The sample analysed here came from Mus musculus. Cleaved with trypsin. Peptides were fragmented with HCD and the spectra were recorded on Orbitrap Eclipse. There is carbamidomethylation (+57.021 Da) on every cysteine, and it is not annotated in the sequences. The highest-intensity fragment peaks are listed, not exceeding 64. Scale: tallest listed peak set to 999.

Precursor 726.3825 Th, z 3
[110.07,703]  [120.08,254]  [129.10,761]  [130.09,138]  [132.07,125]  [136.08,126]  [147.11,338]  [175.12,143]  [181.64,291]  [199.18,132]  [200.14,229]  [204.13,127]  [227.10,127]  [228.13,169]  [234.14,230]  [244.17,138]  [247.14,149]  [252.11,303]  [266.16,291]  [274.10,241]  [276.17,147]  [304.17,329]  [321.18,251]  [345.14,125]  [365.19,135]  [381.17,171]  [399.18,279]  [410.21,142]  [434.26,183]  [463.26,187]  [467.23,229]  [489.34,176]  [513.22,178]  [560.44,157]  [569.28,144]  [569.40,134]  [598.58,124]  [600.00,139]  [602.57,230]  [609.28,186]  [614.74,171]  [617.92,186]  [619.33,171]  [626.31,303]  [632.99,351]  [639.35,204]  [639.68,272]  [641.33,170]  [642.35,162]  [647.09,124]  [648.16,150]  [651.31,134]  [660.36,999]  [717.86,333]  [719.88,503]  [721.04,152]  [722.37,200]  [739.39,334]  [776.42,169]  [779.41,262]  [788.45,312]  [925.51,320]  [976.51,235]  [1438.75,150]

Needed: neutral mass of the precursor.
2176.126 Da, where the mass equals 3 times (m/z − 1.00728).

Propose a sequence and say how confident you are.
FNHNLLPSETVHKPELSSK
Confidence: very strong, 99%
Runners-up: none

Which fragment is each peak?
110.07 is imm H | 120.08 is imm F | 129.10 is y1-H2O | 130.09 is y1-NH3 | 147.11 is y1 | 200.14 is int(NL-CO) | 227.10 is int(PE) | 228.13 is int(NL) | 234.14 is y2 | 252.11 is int(NH) | 266.16 is int(HK) | 321.18 is y3 | 365.19 is int(HNL) | 381.17 is b3-H2O | 399.18 is b3 | 410.21 is b7-NH3++ | 434.26 is y4 | 463.26 is y8++ | 513.22 is b4 | 609.28 is b5-NH3 | 619.33 is y11-NH3++ | 626.31 is b5 | 639.35 is y17+++ | 639.68 is y17+++ 13C | 642.35 is y6-H2O | 651.31 is int(PSETVH) | 660.36 is y6 | 719.88 is y13++ | 722.37 is b6-NH3 | 739.39 is b6 | 776.42 is y14++ | 788.45 is y7 | 925.51 is y8 | 1438.75 is y13